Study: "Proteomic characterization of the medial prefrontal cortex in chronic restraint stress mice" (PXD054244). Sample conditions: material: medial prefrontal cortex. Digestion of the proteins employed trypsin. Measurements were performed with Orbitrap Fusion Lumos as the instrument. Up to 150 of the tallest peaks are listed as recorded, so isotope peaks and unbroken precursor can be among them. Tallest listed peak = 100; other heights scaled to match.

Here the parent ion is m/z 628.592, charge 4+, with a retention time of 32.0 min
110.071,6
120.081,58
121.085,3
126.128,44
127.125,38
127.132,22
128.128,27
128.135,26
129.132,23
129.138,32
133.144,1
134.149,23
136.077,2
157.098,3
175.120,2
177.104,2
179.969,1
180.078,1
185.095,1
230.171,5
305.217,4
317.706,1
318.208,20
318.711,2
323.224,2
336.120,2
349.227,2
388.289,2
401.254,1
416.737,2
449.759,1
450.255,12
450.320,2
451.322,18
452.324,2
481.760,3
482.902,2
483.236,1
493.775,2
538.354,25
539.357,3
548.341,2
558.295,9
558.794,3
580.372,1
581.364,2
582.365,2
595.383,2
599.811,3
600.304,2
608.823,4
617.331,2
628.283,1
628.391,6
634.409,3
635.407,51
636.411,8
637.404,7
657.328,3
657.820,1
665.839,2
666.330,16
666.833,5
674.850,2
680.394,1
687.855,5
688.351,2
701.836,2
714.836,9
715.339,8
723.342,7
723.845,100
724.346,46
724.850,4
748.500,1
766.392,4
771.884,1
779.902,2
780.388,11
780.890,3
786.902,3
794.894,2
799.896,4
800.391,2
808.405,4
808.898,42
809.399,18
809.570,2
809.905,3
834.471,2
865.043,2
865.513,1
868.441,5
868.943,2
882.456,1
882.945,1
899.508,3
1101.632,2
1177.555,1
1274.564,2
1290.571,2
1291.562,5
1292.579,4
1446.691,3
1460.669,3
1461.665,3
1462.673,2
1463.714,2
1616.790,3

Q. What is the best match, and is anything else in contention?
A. (tmtpro)-RVHSDSETDDIGFIPSK(tmtpro)
Conf.: confident, 99%

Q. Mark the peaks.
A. y1 = 451.322, y2 = 538.354, y3 = 635.407, y3^2+ = 318.208, b3^2+ = 349.227, b5 = 899.508, b5^2+ = 450.255, b6^2+ = 493.775, b7^2+ = 558.295, b8^2+ = 608.823, b9^2+ = 666.330, b10 = 1446.691, b10^2+ = 723.845, b10^3+ = 482.902, b11^2+ = 780.388, b12 = 1616.790, b12^2+ = 808.898, b8-H2O^2+ = 599.811, b8-NH3^2+ = 600.304, b9-H2O^2+ = 657.328, b9-NH3^2+ = 657.820, b10-H2O^2+ = 714.836, b12-H2O^2+ = 799.896, int(PS-CO) = 157.098, int(PS) = 185.095, imm(H) = 110.071, imm(F) = 120.081, tag ion = 305.217, reporter = 126.128, reporter = 127.125, reporter = 127.132, reporter = 128.128, reporter = 128.135, reporter = 129.132, reporter = 129.138, reporter = 133.144, reporter = 134.149, imm(F) 13C = 121.085, y3^2+ 13C = 318.711, y1 13C = 452.324, b10^3+ 13C = 483.236, y2 13C = 539.357, b7^2+ 13C = 558.794, y3 13C = 636.411, b9^2+ 13C = 666.833, b10-H2O^2+ 13C = 715.339, b10^2+ 13C = 724.346, b10^2+ 13C2 = 724.850, b11^2+ 13C = 780.890, b12-H2O^2+ 13C = 800.391, b12^2+ 13C = 809.399, b12^2+ 13C2 = 809.905

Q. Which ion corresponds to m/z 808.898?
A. Ion b12^2+ is the peak at m/z 808.898: the first 12 residues (RVHSDSETDDIG), charge 2+.